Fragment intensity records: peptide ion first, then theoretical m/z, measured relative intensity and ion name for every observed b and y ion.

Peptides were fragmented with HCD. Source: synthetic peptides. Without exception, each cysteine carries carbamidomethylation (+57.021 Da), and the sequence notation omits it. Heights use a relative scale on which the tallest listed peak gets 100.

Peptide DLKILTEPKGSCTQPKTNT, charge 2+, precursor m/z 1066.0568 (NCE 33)
* x 1571.810; RelativeIntensity 13; id b14
* x 1548.732; RelativeIntensity 12; id y14
* x 1318.642; RelativeIntensity 46; id y12
* x 1093.494; RelativeIntensity 13; id y10
* x 1008.543; RelativeIntensity 14; id y18²⁺
* x 1006.528; RelativeIntensity 16; id b18²⁺
* x 949.506; RelativeIntensity 16; id b17²⁺
* x 898.982; RelativeIntensity 8; id b16²⁺
* x 887.954; RelativeIntensity 9; id y16²⁺
* x 813.472; RelativeIntensity 23; id b7
* x 684.429; RelativeIntensity 11; id b6
* x 583.381; RelativeIntensity 35; id b5
* x 560.304; RelativeIntensity 96; id y5
* x 470.297; RelativeIntensity 100; id b4
* x 463.251; RelativeIntensity 12; id y4
* x 357.213; RelativeIntensity 36; id b3
* x 335.156; RelativeIntensity 7; id y3
* x 229.118; RelativeIntensity 9; id b2

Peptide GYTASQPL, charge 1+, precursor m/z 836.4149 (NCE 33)
* x 608.267; RelativeIntensity 10; id b6
* x 480.209; RelativeIntensity 26; id b5
* x 393.177; RelativeIntensity 19; id b4
* x 357.213; RelativeIntensity 6; id y3
* x 322.140; RelativeIntensity 59; id b3
* x 229.155; RelativeIntensity 100; id y2
* x 221.092; RelativeIntensity 23; id b2
* x 132.102; RelativeIntensity 14; id y1

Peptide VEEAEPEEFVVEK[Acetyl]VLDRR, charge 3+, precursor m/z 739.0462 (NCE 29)
* x 1058.531; RelativeIntensity 9; id y17²⁺
* x 994.010; RelativeIntensity 50; id y16²⁺
* x 929.489; RelativeIntensity 32; id y15²⁺
* x 893.970; RelativeIntensity 19; id y14²⁺
* x 829.449; RelativeIntensity 100; id y13²⁺
* x 828.505; RelativeIntensity 1; id y6
* x 780.923; RelativeIntensity 3; id y12²⁺
* x 716.401; RelativeIntensity 4; id y11²⁺
* x 651.880; RelativeIntensity 4; id y10²⁺
* x 578.346; RelativeIntensity 1; id y9²⁺
* x 558.241; RelativeIntensity 2; id b5
* x 429.198; RelativeIntensity 6; id b4
* x 358.161; RelativeIntensity 10; id b3
* x 331.220; RelativeIntensity 14; id y2
* x 229.118; RelativeIntensity 33; id b2
* x 175.119; RelativeIntensity 3; id y1
* x 166.114; RelativeIntensity 2; id y2²⁺

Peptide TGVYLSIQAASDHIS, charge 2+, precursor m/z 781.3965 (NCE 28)
* x 1343.659; RelativeIntensity 4; id b13
* x 1304.648; RelativeIntensity 29; id y12
* x 1141.585; RelativeIntensity 44; id y11
* x 1028.501; RelativeIntensity 100; id y10
* x 941.469; RelativeIntensity 30; id y9
* x 828.385; RelativeIntensity 33; id y8
* x 728.875; RelativeIntensity 7; id b14²⁺
* x 700.326; RelativeIntensity 30; id y7
* x 652.828; RelativeIntensity 7; id y12²⁺
* x 629.289; RelativeIntensity 21; id y6
* x 621.324; RelativeIntensity 8; id b6
* x 558.252; RelativeIntensity 19; id y5
* x 534.292; RelativeIntensity 18; id b5
* x 421.208; RelativeIntensity 31; id b4
* x 356.193; RelativeIntensity 13; id y3
* x 258.145; RelativeIntensity 68; id b3
* x 219.134; RelativeIntensity 5; id y2
* x 159.076; RelativeIntensity 13; id b2
* x 110.071; RelativeIntensity 6; id Imm-H
* x 106.050; RelativeIntensity 3; id y1

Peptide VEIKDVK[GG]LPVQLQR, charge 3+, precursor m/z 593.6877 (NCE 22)
* x 1039.615; RelativeIntensity 25; id b8
* x 926.531; RelativeIntensity 7; id b7
* x 853.525; RelativeIntensity 9; id y7
* x 840.494; RelativeIntensity 5; id y13²⁺
* x 775.972; RelativeIntensity 22; id y12²⁺
* x 740.441; RelativeIntensity 100; id y6
* x 738.943; RelativeIntensity 2; id b12²⁺
* x 719.430; RelativeIntensity 8; id y11²⁺
* x 684.393; RelativeIntensity 10; id b6
* x 682.401; RelativeIntensity 5; id b11²⁺
* x 655.383; RelativeIntensity 2; id y10²⁺
* x 643.389; RelativeIntensity 6; id y5
* x 618.372; RelativeIntensity 13; id b10²⁺
* x 585.324; RelativeIntensity 7; id b5
* x 568.837; RelativeIntensity 7; id b9²⁺
* x 548.335; RelativeIntensity 3; id y8²⁺
* x 544.320; RelativeIntensity 21; id y4
* x 520.311; RelativeIntensity 46; id b8²⁺
* x 463.769; RelativeIntensity 15; id b7²⁺
* x 427.266; RelativeIntensity 8; id y7²⁺
* x 416.262; RelativeIntensity 4; id y3
* x 370.724; RelativeIntensity 62; id y6²⁺
* x 342.202; RelativeIntensity 3; id b3
* x 303.178; RelativeIntensity 3; id y2
* x 229.118; RelativeIntensity 29; id b2
* x 175.119; RelativeIntensity 2; id y1

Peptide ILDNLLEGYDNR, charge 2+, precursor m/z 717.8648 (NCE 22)
* x 1321.638; RelativeIntensity 6; id y11
* x 1260.611; RelativeIntensity 1; id b11
* x 1208.554; RelativeIntensity 57; id y10
* x 1146.568; RelativeIntensity 6; id b10
* x 1093.527; RelativeIntensity 15; id y9
* x 1031.541; RelativeIntensity 4; id b9
* x 979.484; RelativeIntensity 15; id y8
* x 868.477; RelativeIntensity 3; id b8
* x 866.400; RelativeIntensity 100; id y7
* x 811.456; RelativeIntensity 17; id b7
* x 753.316; RelativeIntensity 87; id y6
* x 682.413; RelativeIntensity 22; id b6
* x 661.323; RelativeIntensity 13; id y11²⁺
* x 624.274; RelativeIntensity 81; id y5
* x 604.781; RelativeIntensity 5; id y10²⁺
* x 569.329; RelativeIntensity 45; id b5
* x 567.252; RelativeIntensity 11; id y4
* x 456.245; RelativeIntensity 32; id b4
* x 404.189; RelativeIntensity 18; id y3
* x 342.202; RelativeIntensity 13; id b3
* x 289.162; RelativeIntensity 18; id y2
* x 227.175; RelativeIntensity 30; id b2
* x 175.119; RelativeIntensity 3; id y1

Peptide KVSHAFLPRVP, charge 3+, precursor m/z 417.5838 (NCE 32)
* x 799.482; RelativeIntensity 14; id y7
* x 728.445; RelativeIntensity 25; id y6
* x 670.367; RelativeIntensity 12; id b6
* x 581.377; RelativeIntensity 25; id y5
* x 561.825; RelativeIntensity 6; id y10²⁺
* x 523.299; RelativeIntensity 9; id b5
* x 512.290; RelativeIntensity 6; id y9²⁺
* x 468.774; RelativeIntensity 8; id y8²⁺
* x 468.293; RelativeIntensity 100; id y4
* x 452.262; RelativeIntensity 17; id b4
* x 392.229; RelativeIntensity 3; id b7²⁺
* x 371.240; RelativeIntensity 9; id y3
* x 335.687; RelativeIntensity 9; id b6²⁺
* x 262.153; RelativeIntensity 6; id b5²⁺
* x 234.650; RelativeIntensity 12; id y4²⁺
* x 228.171; RelativeIntensity 2; id b2
* x 226.634; RelativeIntensity 12; id b4²⁺
* x 215.139; RelativeIntensity 5; id y2
* x 116.071; RelativeIntensity 33; id y1

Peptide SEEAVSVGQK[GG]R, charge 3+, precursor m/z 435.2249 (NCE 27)
* x 887.506; RelativeIntensity 5; id y7
* x 788.437; RelativeIntensity 42; id y6
* x 701.405; RelativeIntensity 18; id y5
* x 602.337; RelativeIntensity 100; id y4
* x 545.315; RelativeIntensity 19; id y3
* x 544.296; RelativeIntensity 6; id y9²⁺
* x 516.230; RelativeIntensity 5; id b5
* x 479.775; RelativeIntensity 4; id y8²⁺
* x 444.257; RelativeIntensity 7; id y7²⁺
* x 417.257; RelativeIntensity 12; id y2
* x 417.162; RelativeIntensity 10; id b4
* x 394.722; RelativeIntensity 11; id y6²⁺
* x 351.206; RelativeIntensity 9; id y5²⁺
* x 346.124; RelativeIntensity 9; id b3
* x 301.672; RelativeIntensity 10; id y4²⁺
* x 273.161; RelativeIntensity 5; id y3²⁺
* x 217.082; RelativeIntensity 37; id b2
* x 175.119; RelativeIntensity 8; id y1

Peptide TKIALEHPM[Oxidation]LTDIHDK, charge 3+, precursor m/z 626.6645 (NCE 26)
* x 1085.530; RelativeIntensity 5; id y9
* x 866.440; RelativeIntensity 2; id b15²⁺
* x 841.441; RelativeIntensity 2; id y7
* x 824.922; RelativeIntensity 100; id y14²⁺
* x 768.380; RelativeIntensity 42; id y13²⁺
* x 732.861; RelativeIntensity 8; id y12²⁺
* x 683.855; RelativeIntensity 6; id b12²⁺
* x 676.319; RelativeIntensity 3; id y11²⁺
* x 626.342; RelativeIntensity 31; id b11²⁺
* x 611.798; RelativeIntensity 4; id y10²⁺
* x 543.268; RelativeIntensity 15; id y9²⁺
* x 512.283; RelativeIntensity 9; id y4
* x 414.271; RelativeIntensity 2; id b4
* x 399.199; RelativeIntensity 3; id y3
* x 343.234; RelativeIntensity 10; id b3
* x 262.140; RelativeIntensity 4; id y2
* x 230.150; RelativeIntensity 25; id b2
* x 147.113; RelativeIntensity 2; id y1

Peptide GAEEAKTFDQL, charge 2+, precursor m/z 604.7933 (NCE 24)
* x 1077.485; RelativeIntensity 38; id b10
* x 951.478; RelativeIntensity 34; id y8
* x 949.426; RelativeIntensity 48; id b9
* x 834.399; RelativeIntensity 38; id b8
* x 822.436; RelativeIntensity 46; id y7
* x 751.398; RelativeIntensity 32; id y6
* x 539.246; RelativeIntensity 63; id b10²⁺
* x 522.256; RelativeIntensity 11; id y4
* x 475.217; RelativeIntensity 22; id b9²⁺
* x 458.188; RelativeIntensity 25; id b5
* x 387.151; RelativeIntensity 51; id b4
* x 260.160; RelativeIntensity 30; id y2
* x 258.108; RelativeIntensity 43; id b3
* x 132.102; RelativeIntensity 100; id y1
* x 129.066; RelativeIntensity 57; id b2

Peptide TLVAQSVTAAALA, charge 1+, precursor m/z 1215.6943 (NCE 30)
* x 1013.563; RelativeIntensity 27; id b11
* x 942.525; RelativeIntensity 63; id b10
* x 871.488; RelativeIntensity 25; id b9
* x 800.451; RelativeIntensity 34; id b8
* x 699.404; RelativeIntensity 61; id b7
* x 600.335; RelativeIntensity 59; id b6
* x 513.303; RelativeIntensity 50; id b5
* x 385.245; RelativeIntensity 100; id b4
* x 314.207; RelativeIntensity 15; id b3
* x 215.139; RelativeIntensity 13; id b2

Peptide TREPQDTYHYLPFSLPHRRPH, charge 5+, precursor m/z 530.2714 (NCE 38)
* x 1128.507; RelativeIntensity 4; id b9
* x 991.448; RelativeIntensity 25; id b8
* x 910.479; RelativeIntensity 3; id y14²⁺
* x 828.947; RelativeIntensity 15; id y13²⁺
* x 828.385; RelativeIntensity 7; id b7
* x 799.443; RelativeIntensity 5; id y6
* x 760.418; RelativeIntensity 60; id y12²⁺
* x 727.337; RelativeIntensity 12; id b6
* x 702.831; RelativeIntensity 6; id b11²⁺
* x 702.391; RelativeIntensity 2; id y5
* x 678.886; RelativeIntensity 32; id y11²⁺
* x 646.289; RelativeIntensity 19; id b10²⁺
* x 622.344; RelativeIntensity 100; id y10²⁺
* x 612.310; RelativeIntensity 6; id b5
* x 607.322; RelativeIntensity 2; id y14³⁺
* x 573.818; RelativeIntensity 53; id y9²⁺
* x 564.757; RelativeIntensity 46; id b9²⁺
* x 552.967; RelativeIntensity 14; id y13³⁺
* x 507.281; RelativeIntensity 6; id y12³⁺
* x 500.283; RelativeIntensity 81; id y8²⁺
* x 484.251; RelativeIntensity 17; id b4
* x 456.767; RelativeIntensity 14; id y7²⁺
* x 415.232; RelativeIntensity 4; id y10³⁺
* x 414.696; RelativeIntensity 3; id b7²⁺
* x 409.231; RelativeIntensity 6; id y3
* x 400.225; RelativeIntensity 49; id y6²⁺
* x 387.199; RelativeIntensity 72; id b3
* x 364.172; RelativeIntensity 2; id b6²⁺
* x 351.699; RelativeIntensity 3; id y5²⁺
* x 306.659; RelativeIntensity 3; id b5²⁺
* x 283.169; RelativeIntensity 4; id y4²⁺
* x 258.156; RelativeIntensity 28; id b2
* x 253.130; RelativeIntensity 25; id y2
* x 242.629; RelativeIntensity 7; id b4²⁺
* x 194.103; RelativeIntensity 5; id b3²⁺
* x 156.077; RelativeIntensity 56; id y1
* x 137.082; RelativeIntensity 8; id y3³⁺